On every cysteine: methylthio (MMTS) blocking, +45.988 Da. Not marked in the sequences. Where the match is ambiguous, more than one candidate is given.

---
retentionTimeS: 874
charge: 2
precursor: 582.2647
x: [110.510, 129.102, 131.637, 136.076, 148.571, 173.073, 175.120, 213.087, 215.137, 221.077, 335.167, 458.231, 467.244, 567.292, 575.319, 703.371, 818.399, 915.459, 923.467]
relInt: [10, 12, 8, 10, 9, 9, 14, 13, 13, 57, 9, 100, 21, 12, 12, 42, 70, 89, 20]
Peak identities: 175.120 [y1] | 213.087 [internal-PD] | 221.077 [a2] | 458.231 [y8++] | 575.319 [y5] | 703.371 [y6] | 818.399 [y7] | 915.459 [y8]
Best hit: CVPDQDTAIR (near certain, 99%)
PTMs: only the fixed ones
Error: +3.2 ppm
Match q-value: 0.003
Neutral mass: 1162.515 Da
Residues the ladder does not order: C1-V2, D6-I9

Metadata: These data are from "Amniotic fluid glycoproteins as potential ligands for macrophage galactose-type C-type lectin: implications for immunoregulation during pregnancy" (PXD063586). Material from Homo sapiens was analysed. The sample: material: amniotic fluid. The protease here was trypsin. The mass spectrometer was Orbitrap Exploris 480.